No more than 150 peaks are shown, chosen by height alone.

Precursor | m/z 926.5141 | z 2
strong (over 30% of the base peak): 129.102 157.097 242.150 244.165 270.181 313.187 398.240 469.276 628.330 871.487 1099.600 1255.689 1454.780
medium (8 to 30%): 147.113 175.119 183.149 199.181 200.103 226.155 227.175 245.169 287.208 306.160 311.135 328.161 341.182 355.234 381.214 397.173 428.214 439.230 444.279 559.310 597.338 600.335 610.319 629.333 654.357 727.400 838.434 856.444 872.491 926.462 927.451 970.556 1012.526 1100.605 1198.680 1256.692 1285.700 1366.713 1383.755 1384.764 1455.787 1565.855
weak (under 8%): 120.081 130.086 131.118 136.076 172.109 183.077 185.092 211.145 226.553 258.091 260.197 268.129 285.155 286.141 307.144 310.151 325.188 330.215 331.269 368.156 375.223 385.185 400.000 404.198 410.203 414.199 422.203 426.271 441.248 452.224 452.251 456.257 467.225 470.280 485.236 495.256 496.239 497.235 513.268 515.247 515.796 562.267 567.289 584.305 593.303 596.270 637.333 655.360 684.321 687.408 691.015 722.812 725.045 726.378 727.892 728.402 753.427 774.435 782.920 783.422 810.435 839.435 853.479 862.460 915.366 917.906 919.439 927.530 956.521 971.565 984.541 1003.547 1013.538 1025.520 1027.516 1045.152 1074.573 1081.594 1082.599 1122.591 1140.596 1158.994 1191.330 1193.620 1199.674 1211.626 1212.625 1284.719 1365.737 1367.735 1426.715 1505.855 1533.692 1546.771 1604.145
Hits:
  [+43.0058]-LLQAQGVEVPSKDSLPK | high
Chemical formula: C81H138N22O27; Theoretical neutral mass: 1851.0102 Da; Precursor mass error: +1.9 ppm; Cleavages seen: 15 of 16; Protein's organism: Homo sapiens; Observed mass: 1851.014 Da
Fragment ions:
m/z 129.102: a1
m/z 130.086: y1-NH3
m/z 147.113: y1
m/z 157.097: b1
m/z 172.109: int. QA-CO
m/z 183.149: int. LP-CO
m/z 185.092: int. PS
m/z 200.103: int. QA
m/z 211.145: int. LP
m/z 226.155: y2-H2O
m/z 242.150: int. LQ
m/z 244.165: y2
m/z 245.169: y2 M+1
m/z 268.129: int. GVE-H2O
m/z 270.181: b2
m/z 285.155: int. QGV
m/z 286.141: int. GVE
m/z 313.187: int. LQA
m/z 328.161: int. QAQ
m/z 381.214: b3-NH3
m/z 385.185: int. QAQG
m/z 398.240: b3
m/z 414.199: int. QGVE
m/z 426.271: y4-H2O
m/z 428.214: int. PSKD
m/z 441.248: int. LQAQ
m/z 444.279: y4
m/z 452.251: b4-NH3
m/z 469.276: b4
m/z 470.280: b4 M+1
m/z 515.247: int. PSKDS
m/z 559.310: y5
m/z 597.338: b5
m/z 628.330: int. PSKDSL
m/z 629.333: int. PSKDSL M+1
m/z 637.333: b6-NH3
m/z 654.357: b6
m/z 655.360: b6 M+1
m/z 687.408: y6
m/z 727.892: y14++
m/z 753.427: b7
m/z 774.435: y7
m/z 782.920: y15-H2O++
m/z 783.422: y15-H2O++ M+1
m/z 853.479: y8-H2O
m/z 871.487: y8
m/z 872.491: y8 M+1
m/z 970.556: y9
m/z 971.565: y9 M+1
m/z 1081.594: y10-H2O
m/z 1082.599: y10-H2O M+1
m/z 1099.600: y10
m/z 1100.605: y10 M+1
m/z 1255.689: y12
m/z 1256.692: y12 M+1
m/z 1365.737: y13-H2O
m/z 1366.713: y13-NH3
m/z 1383.755: y13
m/z 1384.764: y13 M+1
m/z 1454.780: y14
m/z 1455.787: y14 M+1

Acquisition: The sample material stems from Homo sapiens. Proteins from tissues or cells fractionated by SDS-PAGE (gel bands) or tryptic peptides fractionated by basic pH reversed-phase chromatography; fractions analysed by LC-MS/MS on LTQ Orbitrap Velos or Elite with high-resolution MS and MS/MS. Cleavage enzyme: trypsin. How were the ions fragmented? By HCD.